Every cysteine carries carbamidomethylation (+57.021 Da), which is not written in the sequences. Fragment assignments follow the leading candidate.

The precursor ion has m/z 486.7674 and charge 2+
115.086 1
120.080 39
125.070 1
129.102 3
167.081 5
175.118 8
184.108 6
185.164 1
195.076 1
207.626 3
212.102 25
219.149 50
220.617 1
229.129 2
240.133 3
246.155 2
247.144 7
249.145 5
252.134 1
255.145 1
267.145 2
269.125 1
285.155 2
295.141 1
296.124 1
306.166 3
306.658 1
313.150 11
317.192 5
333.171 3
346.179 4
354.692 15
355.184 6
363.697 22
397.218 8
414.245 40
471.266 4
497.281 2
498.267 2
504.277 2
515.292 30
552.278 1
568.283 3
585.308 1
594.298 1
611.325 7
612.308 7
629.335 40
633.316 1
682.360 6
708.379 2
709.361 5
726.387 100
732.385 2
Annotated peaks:
175.118 → y1
246.155 → y2
317.192 → y3
414.245 → y4
207.626 → y4++
515.292 → y5
629.335 → y6
726.387 → y7
363.697 → y7++
247.144 → b2
397.218 → y4-NH3
497.281 → y5-H2O
498.267 → y5-NH3
249.145 → y5-H2O++
611.325 → y6-H2O
612.308 → y6-NH3
306.166 → y6-H2O++
306.658 → y6-NH3++
708.379 → y7-H2O
354.692 → y7-H2O++
355.184 → y7-NH3++
709.361 → b7-H2O
219.149 → a2
184.108 → internal PN-CO
212.102 → internal PN
240.133 → internal PAA
295.141 → internal PNT-H2O
313.150 → internal PNT
552.278 → internal PNTPAA
120.080 → F immonium
Peptide matches: {"FVPNTPAAR": "99%"}
Chemical formula: C44H69N13O12
Calculated mass: 971.5189 Da
Error: +1.4 ppm
Matched intensity: 90%
Protein match: N-sulphoglucosamine sulphohydrolase (SGSH, P51688)
Organism: Homo sapiens
Precursor neutral mass: 971.520 Da
Order taken from the database: F1-V2

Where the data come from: Species sampled: Homo sapiens. Sample conditions: clinical group: histologically normal; time: adult; material: CD8+ T cells; extract: basic reversed-phase peptide fractionation; method: basic reversed-phase fractionation, LTQ Orbitrap Elite; fraction: 11. Fragmentation used: HCD.